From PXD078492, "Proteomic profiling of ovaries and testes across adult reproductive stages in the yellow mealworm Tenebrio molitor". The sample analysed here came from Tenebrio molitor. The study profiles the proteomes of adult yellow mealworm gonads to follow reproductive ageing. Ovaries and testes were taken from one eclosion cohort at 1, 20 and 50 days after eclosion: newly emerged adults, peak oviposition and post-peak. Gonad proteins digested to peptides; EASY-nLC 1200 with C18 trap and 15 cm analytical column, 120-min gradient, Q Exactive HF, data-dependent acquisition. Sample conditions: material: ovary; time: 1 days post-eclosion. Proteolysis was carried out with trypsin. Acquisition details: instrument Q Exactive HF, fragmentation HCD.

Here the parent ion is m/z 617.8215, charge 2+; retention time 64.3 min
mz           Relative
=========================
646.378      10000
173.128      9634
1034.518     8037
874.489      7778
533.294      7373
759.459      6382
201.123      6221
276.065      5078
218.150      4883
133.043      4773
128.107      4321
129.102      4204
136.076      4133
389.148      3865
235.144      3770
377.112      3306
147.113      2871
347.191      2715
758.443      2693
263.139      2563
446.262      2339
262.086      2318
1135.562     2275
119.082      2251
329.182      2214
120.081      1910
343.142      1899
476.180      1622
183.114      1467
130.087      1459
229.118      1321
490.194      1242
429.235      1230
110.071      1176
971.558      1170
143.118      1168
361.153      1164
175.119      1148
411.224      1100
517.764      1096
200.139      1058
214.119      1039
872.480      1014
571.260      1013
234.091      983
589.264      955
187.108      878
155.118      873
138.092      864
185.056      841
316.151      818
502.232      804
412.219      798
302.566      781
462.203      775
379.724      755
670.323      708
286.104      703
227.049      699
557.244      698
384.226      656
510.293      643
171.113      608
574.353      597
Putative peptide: VTC[Carbamidomethyl]DILSVEAK
Posterior probability: 99%
Other candidates: none in contention
Mods: carbamidomethylation on C3
Formula: C52H91N13O19S
Precursor mass error: +0.8 ppm
Bond coverage: 10 of 10
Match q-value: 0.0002
Neutral mass: 1233.628 Da
Order taken from the database: none
Ion assignments: 129.10 -> y1-H2O | 130.09 -> y1-NH3 | 133.04 -> immonium C(cam) | 147.11 -> y1 | 173.13 -> a2 | 183.11 -> b2-H2O | 187.11 -> int SV | 200.14 -> y2-H2O | 201.12 -> b2 | 218.15 -> y2 | 229.12 -> int DI | 234.09 -> int TC[Carbamidomethyl]-CO | 262.09 -> int TC[Carbamidomethyl] | 276.07 -> int C[Carbamidomethyl]D | 316.15 -> int SVE | 329.18 -> y3-H2O | 343.14 -> b3-H2O | 347.19 -> y3 | 361.15 -> b3 | 377.11 -> int TC[Carbamidomethyl]D | 389.15 -> int C[Carbamidomethyl]DI | 429.24 -> y4-NH3 | 446.26 -> y4 | 476.18 -> b4 | 490.19 -> int TC[Carbamidomethyl]DI | 502.23 -> int C[Carbamidomethyl]DIL | 517.76 -> y9 2+ | 533.29 -> y5 | 571.26 -> b5-H2O | 589.26 -> b5 | 646.38 -> y6 | 759.46 -> y7 | 874.49 -> y8 | 1034.52 -> y9 | 1135.56 -> y10
Probable second peptide in the scan: YVVNPSGGLISK/2 at m/z 617.35, with 263.14 -> b2 | 574.35 -> y6 | 758.44 -> y8 | 872.48 -> y9 | 971.56 -> y10